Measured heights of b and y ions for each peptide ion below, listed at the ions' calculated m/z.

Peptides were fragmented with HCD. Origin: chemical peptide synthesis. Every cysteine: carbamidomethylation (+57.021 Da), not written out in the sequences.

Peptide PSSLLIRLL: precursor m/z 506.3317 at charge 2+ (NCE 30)
{132.102, 1} <y1+>
{185.092, 36} <b2+>
{245.186, 3} <y2+>
{272.124, 18} <b3+>
{314.231, 1} <y5++>
{384.242, 16} <b7++>
{385.208, 15} <b4+>
{401.287, 14} <y3+>
{440.784, 8} <b8++>
{498.292, 9} <b5+>
{514.371, 46} <y4+>
{611.376, 1} <b6+>
{627.455, 56} <y5+>
{740.539, 28} <y6+>
{767.477, 3} <b7+>
{827.571, 89} <y7+>
{880.561, 1} <b8+>
{914.603, 100} <y8+>

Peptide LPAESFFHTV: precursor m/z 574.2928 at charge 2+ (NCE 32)
{110.071, 33} <imm. H>
{118.086, 2} <y1+>
{211.144, 21} <b2+>
{219.134, 24} <y2+>
{282.181, 7} <b3+>
{356.193, 28} <y3+>
{411.224, 6} <b4+>
{465.229, 7} <b8++>
{503.261, 11} <y4+>
{515.753, 7} <b9++>
{517.751, 100} <y9++>
{645.324, 3} <b6+>
{650.330, 8} <y5+>
{737.362, 25} <y6+>
{792.393, 7} <b7+>
{866.404, 30} <y7+>
{929.452, 4} <b8+>
{937.441, 64} <y8+>
{1034.494, 23} <y9+>

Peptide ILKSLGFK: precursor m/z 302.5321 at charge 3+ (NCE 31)
{147.113, 53} <y1+>
{227.175, 2} <b2+>
{294.181, 34} <y2+>
{340.211, 7} <y6++>
{351.203, 72} <y3+>
{396.753, 4} <y7++>
{464.287, 22} <y4+>
{551.319, 100} <y5+>
{679.414, 35} <y6+>

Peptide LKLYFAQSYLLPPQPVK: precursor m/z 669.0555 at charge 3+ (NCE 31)
{147.113, 4} <y1+>
{242.186, 3} <b2+>
{333.205, 22} <b5++>
{343.234, 10} <y3+>
{518.334, 1} <b4+>
{568.345, 14} <y5+>
{665.398, 100} <y6+>
{736.439, 3} <b6+>
{778.482, 16} <y7+>
{864.498, 3} <b7+>
{891.566, 8} <y8+>
{951.530, 5} <b8+>
{1054.630, 2} <y9+>
{1114.593, 7} <b9+>
{1141.662, 2} <y10+>
{1227.677, 7} <b10+>
{1340.757, 1} <y12+>

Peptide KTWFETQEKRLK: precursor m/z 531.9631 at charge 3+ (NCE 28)
{147.113, 3} <y1+>
{230.150, 4} <b2+>
{416.298, 5} <y3+>
{451.775, 9} <y7++>
{516.296, 5} <y8++>
{544.393, 6} <y4+>
{589.830, 23} <y9++>
{673.436, 9} <y5+>
{682.870, 55} <y10++>
{692.340, 4} <b5+>
{724.388, 18} <b11++>
{733.394, 100} <y11++>
{801.494, 5} <y6+>
{902.542, 6} <y7+>
{1031.584, 5} <y8+>
{1178.653, 6} <y9+>

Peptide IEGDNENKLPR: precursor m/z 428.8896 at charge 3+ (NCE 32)
{175.119, 25} <y1+>
{243.134, 13} <b2+>
{272.172, 100} <y2+>
{300.155, 3} <b3+>
{314.200, 5} <y5++>
{378.722, 3} <y6++>
{385.256, 45} <y3+>
{435.743, 26} <y7++>
{493.257, 10} <y8++>
{513.351, 20} <y4+>
{521.767, 53} <y9++>
{586.289, 31} <y10++>
{627.394, 34} <y5+>
{756.436, 14} <y6+>
{870.479, 8} <y7+>
{900.406, 2} <b8+>
{985.506, 2} <y8+>
{1042.528, 2} <y9+>

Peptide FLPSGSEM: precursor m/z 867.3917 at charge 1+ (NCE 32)
{150.058, 1} <y1+>
{261.160, 7} <b2+>
{279.101, 3} <y2+>
{366.133, 2} <y3+>
{423.154, 4} <y4+>
{502.266, 2} <b5+>
{510.186, 7} <y5+>
{607.239, 100} <y6+>
{720.323, 3} <y7+>

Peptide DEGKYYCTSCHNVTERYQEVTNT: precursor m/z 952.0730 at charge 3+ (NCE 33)
{120.066, 33} <y1+>
{234.108, 50} <y2+>
{245.077, 60} <b2+>
{302.098, 21} <b3+>
{335.156, 23} <y3+>
{430.193, 29} <b4+>
{593.257, 100} <b5+>
{701.264, 29} <b11++>
{756.320, 37} <b6+>
{758.285, 52} <b12++>
{795.879, 12} <y13++>
{807.819, 19} <b13++>
{1010.490, 13} <y8+>
{1049.949, 13} <y17++>
{1082.447, 12} <b17++>
{1131.481, 29} <y18++>
{1139.533, 15} <y9+>
{1146.476, 23} <b18++>
{1210.997, 48} <b19++>
{1213.013, 19} <y19++>
{1240.580, 44} <y10+>
{1260.531, 25} <b20++>
{1339.649, 19} <y11+>
{1453.692, 21} <y12+>

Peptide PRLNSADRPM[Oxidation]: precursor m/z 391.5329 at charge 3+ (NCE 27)
{166.053, 4} <y1+>
{241.148, 14} <b4++>
{254.161, 15} <b2+>
{263.106, 10} <y2+>
{284.664, 20} <b5++>
{303.139, 1} <y5++>
{320.182, 1} <b6++>
{346.655, 1} <y6++>
{367.245, 5} <b3+>
{377.696, 1} <b7++>
{419.207, 12} <y3+>
{455.746, 6} <b8++>
{481.288, 31} <b4+>
{504.273, 3} <b9++>
{534.234, 100} <y4+>
{538.269, 8} <y9++>
{568.320, 38} <b5+>
{605.271, 24} <y5+>
{639.357, 2} <b6+>
{692.303, 10} <y6+>
{806.346, 1} <y7+>

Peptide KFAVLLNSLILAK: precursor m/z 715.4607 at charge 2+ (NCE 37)
{147.113, 88} <y1+>
{218.150, 100} <y2+>
{276.171, 32} <b2+>
{331.234, 80} <y3+>
{347.208, 36} <b3+>
{437.263, 12} <b8++>
{444.318, 44} <y4+>
{446.276, 36} <b4+>
{557.402, 20} <y5+>
{559.360, 40} <b5+>
{644.434, 32} <y6+>
{672.444, 28} <b6+>
{758.477, 52} <y7+>
{786.487, 16} <b7+>
{871.561, 56} <y8+>
{873.519, 60} <b8+>
{984.645, 52} <y9+>
{986.603, 68} <b9+>
{1083.714, 24} <y10+>
{1099.687, 36} <b10+>
{1154.751, 36} <y11+>
{1301.819, 20} <y12+>

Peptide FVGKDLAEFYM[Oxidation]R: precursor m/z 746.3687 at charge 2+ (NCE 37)
{175.119, 100} <y1+>
{247.144, 60} <b2+>
{304.166, 13} <b3+>
{322.154, 3} <y2+>
{485.218, 13} <y3+>
{547.287, 33} <b5+>
{594.790, 10} <y9++>
{623.300, 13} <y10++>
{632.286, 37} <y4+>
{731.409, 3} <b7+>
{761.329, 40} <y5+>
{832.366, 63} <y6+>
{860.451, 3} <b8+>
{945.450, 43} <y7+>
{1007.520, 3} <b9+>
{1060.477, 57} <y8+>
{1245.593, 23} <y10+>